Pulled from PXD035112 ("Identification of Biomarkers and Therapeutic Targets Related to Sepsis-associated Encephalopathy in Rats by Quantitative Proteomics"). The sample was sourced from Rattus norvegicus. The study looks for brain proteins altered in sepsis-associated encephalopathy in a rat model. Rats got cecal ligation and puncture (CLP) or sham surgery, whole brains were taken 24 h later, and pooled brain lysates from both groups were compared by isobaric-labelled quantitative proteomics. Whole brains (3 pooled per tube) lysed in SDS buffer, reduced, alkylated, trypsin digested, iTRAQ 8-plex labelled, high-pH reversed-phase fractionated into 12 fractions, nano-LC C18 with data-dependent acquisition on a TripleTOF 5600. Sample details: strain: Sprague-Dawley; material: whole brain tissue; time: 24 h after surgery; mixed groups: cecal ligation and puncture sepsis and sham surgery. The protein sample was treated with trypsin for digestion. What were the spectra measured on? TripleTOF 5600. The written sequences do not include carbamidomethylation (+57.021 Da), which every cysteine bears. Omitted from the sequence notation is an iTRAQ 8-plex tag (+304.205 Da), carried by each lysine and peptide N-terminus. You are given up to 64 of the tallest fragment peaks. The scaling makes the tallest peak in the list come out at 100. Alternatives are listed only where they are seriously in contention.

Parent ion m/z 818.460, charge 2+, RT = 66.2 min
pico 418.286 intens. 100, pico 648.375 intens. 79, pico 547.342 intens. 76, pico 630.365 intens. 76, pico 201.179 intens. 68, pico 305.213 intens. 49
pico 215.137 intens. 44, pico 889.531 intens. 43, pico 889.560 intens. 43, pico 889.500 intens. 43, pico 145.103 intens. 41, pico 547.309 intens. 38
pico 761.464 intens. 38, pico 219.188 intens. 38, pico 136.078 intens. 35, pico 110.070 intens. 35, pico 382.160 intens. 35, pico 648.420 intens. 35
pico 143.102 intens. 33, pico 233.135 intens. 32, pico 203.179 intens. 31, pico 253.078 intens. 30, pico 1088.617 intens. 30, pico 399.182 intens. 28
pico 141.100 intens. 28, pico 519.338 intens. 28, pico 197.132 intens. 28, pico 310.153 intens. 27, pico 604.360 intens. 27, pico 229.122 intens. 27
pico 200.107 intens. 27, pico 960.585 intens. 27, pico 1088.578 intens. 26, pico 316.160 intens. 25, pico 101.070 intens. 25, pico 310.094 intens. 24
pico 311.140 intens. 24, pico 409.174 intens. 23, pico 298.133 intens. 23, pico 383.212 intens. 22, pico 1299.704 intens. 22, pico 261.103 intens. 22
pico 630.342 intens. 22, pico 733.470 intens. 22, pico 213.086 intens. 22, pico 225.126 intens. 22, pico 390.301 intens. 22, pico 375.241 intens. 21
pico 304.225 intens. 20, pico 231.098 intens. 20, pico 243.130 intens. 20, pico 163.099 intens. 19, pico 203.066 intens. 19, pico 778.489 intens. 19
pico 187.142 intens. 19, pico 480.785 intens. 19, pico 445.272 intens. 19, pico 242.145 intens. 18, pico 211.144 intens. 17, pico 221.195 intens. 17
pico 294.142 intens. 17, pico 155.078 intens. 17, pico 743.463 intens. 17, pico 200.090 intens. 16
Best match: LETIQAQLDSLT (very strong, 99%)
Mods: only the fixed ones
Matched intensity: 30%
Bonds covered: 6 of 11
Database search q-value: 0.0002
Protein: COMM domain containing 10 (Commd10, Q68FS9)
Location: 232-243
Taxon: Rattus norvegicus
Neutral mass: 1634.905 Da
Fragment annotation: 101.07 Imm-Q | 215.14 y2-H2O+ | 305.21 whole tag | 390.30 a1+ | 519.34 a2+ | 547.34 b2+ | 630.37 b3-H2O+ | 648.38 b3+ | 733.47 a4+ | 743.46 b4-H2O+ | 761.46 b4+ | 889.53 b5+ | 960.59 b6+ | 1088.62 b7+ | 1299.70 b9-NH3+